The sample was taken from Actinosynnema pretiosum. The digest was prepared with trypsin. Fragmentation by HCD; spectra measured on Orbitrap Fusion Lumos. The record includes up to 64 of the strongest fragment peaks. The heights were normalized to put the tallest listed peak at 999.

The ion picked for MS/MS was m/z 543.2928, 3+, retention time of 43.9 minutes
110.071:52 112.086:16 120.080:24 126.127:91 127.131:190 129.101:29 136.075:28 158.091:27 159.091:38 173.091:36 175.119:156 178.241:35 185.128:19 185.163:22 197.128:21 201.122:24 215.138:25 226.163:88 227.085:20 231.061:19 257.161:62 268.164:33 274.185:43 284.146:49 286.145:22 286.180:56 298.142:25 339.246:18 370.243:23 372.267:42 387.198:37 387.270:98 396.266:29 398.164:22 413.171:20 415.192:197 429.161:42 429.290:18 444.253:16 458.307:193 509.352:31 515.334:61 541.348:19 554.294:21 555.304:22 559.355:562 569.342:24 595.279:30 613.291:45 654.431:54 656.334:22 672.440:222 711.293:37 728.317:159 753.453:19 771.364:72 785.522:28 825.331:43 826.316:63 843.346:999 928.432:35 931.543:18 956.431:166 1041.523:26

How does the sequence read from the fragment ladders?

At charge 3+, a precursor m/z of 543.2928 gives a neutral mass of 1626.857 Da.

Reading from the C-terminal end, the y series starts at water plus a proton (19.018):
y1 175.119: +156.101 = R
y2 274.185: +99.066 = V
y3 387.270: +113.085 = L/I
y4 458.307: +71.037 = A
y5 559.355: +101.048 = T
y6 672.440: +113.085 = L/I
y7 785.522: +113.082 = L/I
What remains between the final y ion and the whole peptide (MH+)? 842.34 = residues left unassigned

The b-ion series, read from the N-terminus, with a start of 1.007 (one proton):
b(n) 415.192: +414.185 = residues left unassigned
b(n) 613.291: +198.099 = a mass that would fit P + T
b(n) 728.317: +115.026 = D
b(n) 843.346: +115.029 = D
b(n) 956.431: +113.085 = L/I

Putting the steps together: (414.185 Da)(198.099 Da)DDLLTALVR. This is not a full sequence. Each L may be isoleucine.

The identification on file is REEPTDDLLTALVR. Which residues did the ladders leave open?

REE accounts for the 414.185 gap (calc. 414.186).
PT accounts for the 198.099 gap (calc. 198.100).
The peptide's calculated mass is 1626.858 Da.

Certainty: 99%
Assigned peaks:
ion	m/z
b7	843.346
y5	559.355
y6	672.440
b3	415.192
y4	458.307
b8	956.431
b6	728.317
y1	175.119
y3	387.270
b7-NH3	826.316
y2-NH3	257.161
y6-H2O	654.431
b5	613.291
y2	274.185
b7-H2O	825.331
internal-PTDD	429.161
a3	387.198
b6-NH3	711.293
internal-TA	173.091
a8	928.432
b5-H2O	595.279
y7	785.522
y1-NH3	158.091
internal-LT	215.138
b5-H2O++	298.142
y3-NH3	370.243
b3-NH3	398.164
internal-LT-H2O	197.128
b7-H2O++	413.171
internal-AL	185.128
internal-DD	231.061
y5-H2O	541.348
R-NH3 immonium	112.086